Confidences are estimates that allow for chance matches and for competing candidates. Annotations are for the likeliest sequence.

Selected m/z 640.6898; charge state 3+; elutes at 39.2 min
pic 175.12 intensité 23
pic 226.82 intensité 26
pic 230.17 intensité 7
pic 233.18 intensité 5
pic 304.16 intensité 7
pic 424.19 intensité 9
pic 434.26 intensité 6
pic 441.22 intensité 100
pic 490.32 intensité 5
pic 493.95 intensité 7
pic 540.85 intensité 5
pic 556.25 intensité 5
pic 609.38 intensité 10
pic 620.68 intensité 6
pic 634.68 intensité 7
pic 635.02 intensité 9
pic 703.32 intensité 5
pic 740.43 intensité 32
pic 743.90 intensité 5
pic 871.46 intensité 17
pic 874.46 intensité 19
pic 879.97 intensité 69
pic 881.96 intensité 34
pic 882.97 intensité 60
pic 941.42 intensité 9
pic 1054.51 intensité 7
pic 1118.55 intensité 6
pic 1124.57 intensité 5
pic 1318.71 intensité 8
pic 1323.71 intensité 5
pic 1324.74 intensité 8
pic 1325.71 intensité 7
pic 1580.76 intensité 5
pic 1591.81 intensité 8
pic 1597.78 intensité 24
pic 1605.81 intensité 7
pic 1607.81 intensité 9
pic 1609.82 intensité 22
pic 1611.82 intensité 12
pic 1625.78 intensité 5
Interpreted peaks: 175.12 (y1+ +R) | 304.16 (y2+ +E) | 441.22 (y3+ +H) | 556.25 (y4+ +D) | 703.32 (y5+ +F) | 941.42 (y7+ +TH) | 1054.51 (y8+ +I) | 743.90 (y9++ +K(+304.21)) | 434.26 (b1+ +(+304.21)-E) | 490.32 (b3++ +K(+304.21)I) | 540.85 (b4++ +T) | 609.38 (b5++ +H) | 740.43 (b7++ +FD) | 424.19 (y3-NH3+) | 634.68 (precursor-H2O+++) | 635.02 (precursor-NH3+++)
What it could be:
* (+304.21)-EK(+304.21)ITHFDHER: very strong
Chemical formula: C73[13C]14H136N20[15N]4O24 | Theoretical neutral mass: 1919.0510 Da | Precursor error: -1.8 ppm | Intensity explained: 39% | Precursor neutral mass: 1919.048 Da

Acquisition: enzyme=trypsin. Data acquired on Orbitrap Fusion Lumos.